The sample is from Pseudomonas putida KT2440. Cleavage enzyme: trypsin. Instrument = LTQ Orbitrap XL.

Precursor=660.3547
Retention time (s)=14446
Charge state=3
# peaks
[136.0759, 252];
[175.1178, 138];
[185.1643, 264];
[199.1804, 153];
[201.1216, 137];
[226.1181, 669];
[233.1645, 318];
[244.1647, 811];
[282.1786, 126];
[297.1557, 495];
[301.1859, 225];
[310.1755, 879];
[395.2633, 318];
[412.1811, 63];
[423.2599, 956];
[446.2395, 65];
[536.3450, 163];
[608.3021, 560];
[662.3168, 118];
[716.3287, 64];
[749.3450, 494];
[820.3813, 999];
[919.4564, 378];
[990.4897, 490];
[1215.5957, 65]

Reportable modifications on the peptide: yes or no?
Yes, list cyclisation to pyroglutamate on the N-terminus.

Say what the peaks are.
internal PQ = 226.12 | y2 = 244.16 | a3 = 282.18 | internal PQA = 297.16 | b3 = 310.18 | a4 = 395.26 | internal DPQA = 412.18 | b4 = 423.26 | y4 = 446.24 | b5 = 536.35 | y12^2+ = 608.30 | y6 = 662.32 | y7 = 749.35 | y8 = 820.38 | y9 = 919.46 | y10 = 990.49 | y12 = 1215.60

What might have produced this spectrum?
  (-17.03)-QVVLILDPQAVASTDMAPK - 0.99

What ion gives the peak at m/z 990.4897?
m/z 990.4897: y10, the last 10 residues (AVASTDMAPK), charge 1+.

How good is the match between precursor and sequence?
The deviation from the calculated m/z of 660.3554 is -1.1 ppm.

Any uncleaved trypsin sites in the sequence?
No site was missed.